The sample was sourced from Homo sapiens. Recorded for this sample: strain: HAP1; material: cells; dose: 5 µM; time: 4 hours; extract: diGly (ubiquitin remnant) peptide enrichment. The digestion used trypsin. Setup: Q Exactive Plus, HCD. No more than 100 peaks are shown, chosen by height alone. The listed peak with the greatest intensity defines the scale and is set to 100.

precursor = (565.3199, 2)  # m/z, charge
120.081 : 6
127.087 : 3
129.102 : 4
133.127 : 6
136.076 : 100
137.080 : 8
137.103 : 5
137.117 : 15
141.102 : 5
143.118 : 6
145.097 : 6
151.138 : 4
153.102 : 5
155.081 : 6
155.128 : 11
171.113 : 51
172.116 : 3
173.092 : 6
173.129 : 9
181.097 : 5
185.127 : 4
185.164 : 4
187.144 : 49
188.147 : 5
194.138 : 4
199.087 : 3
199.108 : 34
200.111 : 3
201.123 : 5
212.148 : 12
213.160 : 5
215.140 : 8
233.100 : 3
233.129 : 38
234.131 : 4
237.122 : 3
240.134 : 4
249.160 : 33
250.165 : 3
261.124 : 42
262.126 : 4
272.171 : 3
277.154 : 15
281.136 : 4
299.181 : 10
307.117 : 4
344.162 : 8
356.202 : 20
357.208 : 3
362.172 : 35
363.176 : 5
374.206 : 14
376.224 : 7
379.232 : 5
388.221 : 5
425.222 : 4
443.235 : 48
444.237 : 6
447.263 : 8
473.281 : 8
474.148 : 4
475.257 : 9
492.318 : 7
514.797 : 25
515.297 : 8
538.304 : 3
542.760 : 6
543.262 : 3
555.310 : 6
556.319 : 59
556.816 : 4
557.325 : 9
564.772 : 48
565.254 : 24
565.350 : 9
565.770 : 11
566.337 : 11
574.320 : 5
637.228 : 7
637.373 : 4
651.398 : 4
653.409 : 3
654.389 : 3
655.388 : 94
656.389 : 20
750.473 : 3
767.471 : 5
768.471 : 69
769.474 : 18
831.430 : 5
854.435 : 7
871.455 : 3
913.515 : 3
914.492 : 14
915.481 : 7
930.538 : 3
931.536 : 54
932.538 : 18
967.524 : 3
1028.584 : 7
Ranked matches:
- TPYIVLSGSGK[Label:13C(6)15N(2)] | 99%
Molecular formula: C45[13C]6H84N10[15N]2O16
Calculated mass: 1128.6270 Da
Error: -1.6 ppm
Protein: U4/U6.U5 tri-snRNP-associated protein 1 (SART1, O43290)
Protein positions: 781-791
Organism: Homo sapiens
Fragment assignments:
136.08 → Y immonium
137.08 → Y immonium M+1
137.12 → y(1)-H2O
155.13 → y(1)
171.11 → a(2)
172.12 → a(2) M+1
173.13 → int. LS-CO
181.10 → b(2)-H2O
185.16 → int. IV-CO
194.14 → y(2)-H2O
199.11 → b(2)
200.11 → b(2) M+1
201.12 → int. LS
212.15 → y(2)
213.16 → int. IV
233.13 → int. PY-CO
234.13 → int. PY-CO M+1
249.16 → int. YI-CO
250.17 → int. YI-CO M+1
261.12 → int. PY
262.13 → int. PY M+1
277.15 → int. YI
299.18 → y(3)
344.16 → b(3)-H2O
356.20 → y(4)
357.21 → y(4) M+1
362.17 → b(3)
363.18 → b(3) M+1
374.21 → int. PYI
376.22 → y(8)-NH3^2+
425.22 → y(5)-H2O
443.24 → y(5)
444.24 → y(5) M+1
447.26 → a(4)
475.26 → b(4)
514.80 → y(10)^2+
515.30 → y(10)^2+ M+1
538.30 → y(6)-H2O
556.32 → y(6)
557.33 → y(6) M+1
574.32 → b(5)
637.37 → y(7)-H2O
655.39 → y(7)
656.39 → y(7) M+1
768.47 → y(8)
769.47 → y(8) M+1
931.54 → y(9)
932.54 → y(9) M+1
1028.58 → y(10)